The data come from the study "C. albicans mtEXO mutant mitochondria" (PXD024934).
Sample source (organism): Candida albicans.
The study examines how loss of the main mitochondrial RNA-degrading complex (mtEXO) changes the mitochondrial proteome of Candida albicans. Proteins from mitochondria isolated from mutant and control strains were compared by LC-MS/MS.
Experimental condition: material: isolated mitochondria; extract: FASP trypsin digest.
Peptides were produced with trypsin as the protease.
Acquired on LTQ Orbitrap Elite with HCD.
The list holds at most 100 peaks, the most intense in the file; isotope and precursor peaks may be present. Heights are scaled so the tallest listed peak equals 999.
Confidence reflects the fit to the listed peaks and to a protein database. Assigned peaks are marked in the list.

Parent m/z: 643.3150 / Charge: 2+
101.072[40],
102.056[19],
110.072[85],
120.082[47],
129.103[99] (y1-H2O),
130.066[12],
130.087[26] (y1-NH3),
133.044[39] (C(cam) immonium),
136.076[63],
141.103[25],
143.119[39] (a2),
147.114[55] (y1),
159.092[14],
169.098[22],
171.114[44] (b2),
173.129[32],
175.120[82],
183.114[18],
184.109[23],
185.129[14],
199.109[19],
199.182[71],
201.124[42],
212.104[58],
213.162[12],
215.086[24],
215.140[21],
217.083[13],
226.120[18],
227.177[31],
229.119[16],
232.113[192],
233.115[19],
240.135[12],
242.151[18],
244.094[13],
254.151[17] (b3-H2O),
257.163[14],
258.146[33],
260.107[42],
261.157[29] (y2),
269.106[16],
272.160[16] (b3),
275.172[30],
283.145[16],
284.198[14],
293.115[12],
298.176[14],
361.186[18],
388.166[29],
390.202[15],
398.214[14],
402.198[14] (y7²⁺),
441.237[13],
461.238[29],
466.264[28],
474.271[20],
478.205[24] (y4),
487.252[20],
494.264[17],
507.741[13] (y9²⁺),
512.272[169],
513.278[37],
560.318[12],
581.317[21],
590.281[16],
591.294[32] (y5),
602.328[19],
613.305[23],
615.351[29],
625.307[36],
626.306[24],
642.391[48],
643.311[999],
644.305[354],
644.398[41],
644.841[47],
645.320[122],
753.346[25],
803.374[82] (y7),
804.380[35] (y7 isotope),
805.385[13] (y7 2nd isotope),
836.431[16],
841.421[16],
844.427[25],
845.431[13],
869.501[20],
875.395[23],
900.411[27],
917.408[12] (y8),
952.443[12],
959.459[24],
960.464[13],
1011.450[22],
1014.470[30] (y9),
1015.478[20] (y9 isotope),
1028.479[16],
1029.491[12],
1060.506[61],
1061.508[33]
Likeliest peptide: GLTPNPDIGC(cam)NK (90%)
Modifications: carbamidomethylation on C10 | Elemental formula: C53H88N16O19S | Intensity explained: 14% | Bonds covered: 8 of 11 | From protein: tRNA-5-taurinomethyluridine 2-sulfurtransferase (CAALFM_C114330WA, A0A1D8PFW8) | Observed mass: 1284.615 Da
Probably co-isolated: LLTDNQQLADR (2+), giving y1 175.120, b2 227.177, y3 361.186, y4 474.271, y5 602.328, y7 844.427, y8 959.459, y9 1060.506